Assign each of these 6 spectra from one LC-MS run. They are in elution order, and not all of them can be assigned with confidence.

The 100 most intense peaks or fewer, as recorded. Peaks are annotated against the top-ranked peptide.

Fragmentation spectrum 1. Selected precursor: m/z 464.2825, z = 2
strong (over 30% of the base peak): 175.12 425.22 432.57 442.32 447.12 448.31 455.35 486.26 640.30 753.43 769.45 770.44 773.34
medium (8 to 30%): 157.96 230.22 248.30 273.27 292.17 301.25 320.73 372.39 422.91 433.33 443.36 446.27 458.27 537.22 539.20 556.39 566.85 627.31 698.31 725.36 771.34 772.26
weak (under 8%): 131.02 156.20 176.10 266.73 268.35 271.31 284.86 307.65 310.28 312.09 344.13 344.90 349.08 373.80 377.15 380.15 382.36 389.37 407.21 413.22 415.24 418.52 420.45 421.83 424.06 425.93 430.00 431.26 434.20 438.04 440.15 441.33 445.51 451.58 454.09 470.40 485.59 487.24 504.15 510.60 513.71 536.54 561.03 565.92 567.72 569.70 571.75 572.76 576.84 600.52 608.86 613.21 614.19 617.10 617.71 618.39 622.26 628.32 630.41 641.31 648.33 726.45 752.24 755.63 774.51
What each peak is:
| m/z | ion |
|---|---|
| 175.12 | y1 |
| 273.27 | a1 |
| 301.25 | b1 |
| 372.39 | b2 |
| 442.32 | y4 |
| 455.35 | prec-18^2 |
| 458.27 | a3 |
| 486.26 | b3 |
| 487.24 | b3 iso1 |
| 556.39 | y5 |
| 627.31 | y6 |
| 628.32 | y6 iso1 |
| 640.30 | b5 |
| 641.31 | b5 iso1 |
| 753.43 | b6 |
Peptide candidates:
1) (tmt)-AANPGLR, highly likely
Modified residues: a TMT 6/10/11-plex tag on the N-terminus
Calculated mass: 926.5501 Da
Protein match: Uncharacterized protein (PAPYR_3561, A0ABQ8UR42)

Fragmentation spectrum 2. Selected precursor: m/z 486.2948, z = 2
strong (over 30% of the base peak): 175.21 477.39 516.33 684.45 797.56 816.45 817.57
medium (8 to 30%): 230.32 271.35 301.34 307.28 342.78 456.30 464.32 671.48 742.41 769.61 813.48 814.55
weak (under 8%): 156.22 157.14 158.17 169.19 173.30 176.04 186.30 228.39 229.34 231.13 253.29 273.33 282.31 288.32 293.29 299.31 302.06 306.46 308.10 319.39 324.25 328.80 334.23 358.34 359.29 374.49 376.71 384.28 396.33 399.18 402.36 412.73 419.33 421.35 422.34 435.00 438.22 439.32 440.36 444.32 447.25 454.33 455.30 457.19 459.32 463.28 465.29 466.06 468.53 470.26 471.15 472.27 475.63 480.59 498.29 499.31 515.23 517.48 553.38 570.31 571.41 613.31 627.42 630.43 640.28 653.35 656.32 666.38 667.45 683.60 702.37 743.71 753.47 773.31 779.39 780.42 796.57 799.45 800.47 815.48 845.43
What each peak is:
| m/z | ion |
|---|---|
| 158.17 | y1-17 |
| 175.21 | y1 |
| 271.35 | y2-17 |
| 273.33 | a1 |
| 288.32 | y2 |
| 301.34 | b1 |
| 402.36 | b2 |
| 439.32 | y4-17 |
| 440.36 | y4-17 iso1 |
| 456.30 | y4 |
| 457.19 | y4 iso1 |
| 477.39 | prec-18^2 |
| 498.29 | b3-18 |
| 516.33 | b3 |
| 517.48 | b3 iso1 |
| 553.38 | y5-17 |
| 613.31 | b4 |
| 671.48 | y6 |
| 684.45 | b5 |
| 769.61 | a6 |
| 797.56 | b6 |
Peptide candidates:
1) (tmt)-ATNPAIR, highly likely
Modified residues: a TMT 6/10/11-plex tag on the N-terminus
Calculated mass: 970.5763 Da
Protein match: 60S ribosomal protein L4-B (PAPYR_3199, A0ABQ8UQ40)

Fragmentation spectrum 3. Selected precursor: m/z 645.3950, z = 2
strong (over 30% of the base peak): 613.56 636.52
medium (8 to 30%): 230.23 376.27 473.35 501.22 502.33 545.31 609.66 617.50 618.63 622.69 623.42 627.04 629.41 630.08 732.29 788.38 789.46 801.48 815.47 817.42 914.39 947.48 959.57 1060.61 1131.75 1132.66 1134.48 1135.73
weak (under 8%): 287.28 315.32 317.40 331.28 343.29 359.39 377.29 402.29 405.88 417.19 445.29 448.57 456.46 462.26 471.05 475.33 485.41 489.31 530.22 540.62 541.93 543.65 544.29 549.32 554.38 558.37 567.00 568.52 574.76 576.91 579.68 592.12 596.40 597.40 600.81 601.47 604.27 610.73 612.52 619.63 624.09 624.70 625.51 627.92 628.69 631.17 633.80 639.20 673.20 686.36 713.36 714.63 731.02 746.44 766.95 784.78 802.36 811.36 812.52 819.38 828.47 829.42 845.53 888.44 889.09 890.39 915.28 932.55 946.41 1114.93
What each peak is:
| m/z | ion |
|---|---|
| 331.28 | b1 |
| 376.27 | y1 |
| 377.29 | y1 iso1 |
| 402.29 | b2 |
| 445.29 | a3 |
| 473.35 | b3 |
| 489.31 | y2 |
| 544.29 | b4 |
| 617.50 | y3 |
| 636.52 | prec-18^2 |
| 673.20 | b5 |
| 746.44 | y4 |
| 801.48 | b6 |
| 802.36 | b6 iso1 |
| 817.42 | y5 |
| 888.44 | y6 |
| 914.39 | b7 |
| 915.28 | b7 iso1 |
| 959.57 | y7 |
Peptide candidates:
1) (tmt)-TAAAEQLK(tmt), highly likely
Modified residues: a TMT 6/10/11-plex tag on the N-terminus and a TMT 6/10/11-plex tag on K8
Calculated mass: 1288.7756 Da
Protein match: Cytoplasmic dynein 2 heavy chain 1 (PAPYR_7168, A0ABQ8UDJ7)

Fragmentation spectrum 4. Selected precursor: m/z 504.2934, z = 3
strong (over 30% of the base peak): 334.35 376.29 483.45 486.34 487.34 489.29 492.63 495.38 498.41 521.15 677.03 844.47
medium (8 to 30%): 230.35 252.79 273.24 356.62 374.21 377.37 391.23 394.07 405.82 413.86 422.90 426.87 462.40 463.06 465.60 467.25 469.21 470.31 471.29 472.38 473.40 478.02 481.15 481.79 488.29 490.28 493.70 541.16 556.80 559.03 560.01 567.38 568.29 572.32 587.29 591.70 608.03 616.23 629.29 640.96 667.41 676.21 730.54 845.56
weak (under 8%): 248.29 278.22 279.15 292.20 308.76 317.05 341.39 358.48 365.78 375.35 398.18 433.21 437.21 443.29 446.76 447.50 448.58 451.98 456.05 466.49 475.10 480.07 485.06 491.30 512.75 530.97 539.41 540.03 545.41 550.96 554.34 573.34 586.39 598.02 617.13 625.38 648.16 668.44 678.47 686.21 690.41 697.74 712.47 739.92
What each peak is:
| m/z | ion |
|---|---|
| 252.79 | y2^2 |
| 334.35 | y3^2 |
| 376.29 | y1 |
| 377.37 | y1 iso1 |
| 391.23 | y4^2 |
| 413.86 | b6-18^2 |
| 422.90 | b6^2 |
| 443.29 | a2 |
| 470.31 | y6^2 |
| 471.29 | b2 |
| 486.34 | y2-18 |
| 487.34 | y2-17 |
| 488.29 | y2-17 iso1 |
| 495.38 | b7-18^2 |
| 498.41 | prec-18^3 |
| 521.15 | y7^2 |
| 554.34 | b3-18 |
| 568.29 | b8^2 or y8-18^2 |
| 572.32 | b3 |
| 573.34 | b3 iso1 |
| 629.29 | b4 |
| 667.41 | y3 |
| 668.44 | y3 iso1 |
| 844.47 | b6 |
| 845.56 | b6 iso1 |
Peptide candidates:
1) (tmt)-QITGTNYQK(tmt), highly likely
Modified residues: a TMT 6/10/11-plex tag on the N-terminus and a TMT 6/10/11-plex tag on K9
Calculated mass: 1509.8557 Da
Protein match: Signal recognition particle subunit SRP72 (PAPYR_2409, A0ABQ8UQB0)

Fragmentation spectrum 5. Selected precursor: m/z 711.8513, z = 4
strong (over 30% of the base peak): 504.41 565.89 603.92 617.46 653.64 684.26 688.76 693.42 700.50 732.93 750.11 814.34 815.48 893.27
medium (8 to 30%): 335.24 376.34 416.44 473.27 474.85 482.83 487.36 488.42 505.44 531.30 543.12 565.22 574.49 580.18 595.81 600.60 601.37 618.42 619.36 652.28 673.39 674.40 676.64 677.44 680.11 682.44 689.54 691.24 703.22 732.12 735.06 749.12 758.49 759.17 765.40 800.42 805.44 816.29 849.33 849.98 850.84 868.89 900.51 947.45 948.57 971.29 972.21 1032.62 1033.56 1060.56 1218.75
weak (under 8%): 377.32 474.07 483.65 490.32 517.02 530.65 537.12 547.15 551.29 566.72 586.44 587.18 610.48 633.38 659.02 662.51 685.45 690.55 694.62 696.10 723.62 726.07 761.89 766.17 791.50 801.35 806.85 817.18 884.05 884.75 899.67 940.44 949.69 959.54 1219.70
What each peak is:
| m/z | ion |
|---|---|
| 376.34 | y1 |
| 377.32 | y1 iso1 |
| 473.27 | y2 |
| 474.07 | y2 iso1 |
| 504.41 | b2-18 |
| 505.44 | b2-18 iso1 |
| 603.92 | y8^2 |
| 610.48 | y3 |
| 653.64 | y9^2 |
| 688.76 | y10^2 |
| 735.06 | b10^2 |
| 800.42 | b4 |
| 801.35 | b4 iso1 |
| 814.34 | y12^2 |
| 849.33 | y13^2 |
| 893.27 | y14^2 |
| 947.45 | b5 |
| 948.57 | b5 iso1 |
| 1060.56 | b6 |
| 1218.75 | b8 |
| 1219.70 | b8 iso1 |
Peptide candidates:
1) (tmt)-EYYDFLSAYSAVNQGHC(cam)HPK(tmt), almost certain
Modified residues: a TMT 6/10/11-plex tag on the N-terminus, carbamidomethylation on C17 and a TMT 6/10/11-plex tag on K20
Calculated mass: 2843.3743 Da
Protein match: Ornithine aminotransferase (PAPYR_2291, A0ABQ8URU6)

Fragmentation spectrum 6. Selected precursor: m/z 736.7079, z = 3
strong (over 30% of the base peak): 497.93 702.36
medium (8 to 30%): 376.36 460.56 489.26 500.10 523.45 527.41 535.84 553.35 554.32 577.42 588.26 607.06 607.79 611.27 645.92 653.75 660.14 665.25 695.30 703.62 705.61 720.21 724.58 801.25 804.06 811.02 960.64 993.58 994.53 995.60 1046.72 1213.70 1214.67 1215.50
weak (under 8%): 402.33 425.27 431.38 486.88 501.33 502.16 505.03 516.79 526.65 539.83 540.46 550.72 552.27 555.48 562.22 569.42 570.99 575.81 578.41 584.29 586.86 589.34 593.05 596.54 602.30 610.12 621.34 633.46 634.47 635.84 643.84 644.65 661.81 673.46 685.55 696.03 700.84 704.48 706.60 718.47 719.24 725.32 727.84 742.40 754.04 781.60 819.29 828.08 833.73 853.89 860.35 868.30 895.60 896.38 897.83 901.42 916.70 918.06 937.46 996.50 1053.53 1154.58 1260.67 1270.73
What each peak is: none made
Peptide candidates: not identified

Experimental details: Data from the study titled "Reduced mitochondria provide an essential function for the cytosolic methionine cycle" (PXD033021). The sample is from Paratrimastix pyriformis. The sample was digested using trypsin. Spectra were recorded on Orbitrap Fusion using CID fragmentation. Fragments were measured at unit resolution, so match them within 0.5 m/z.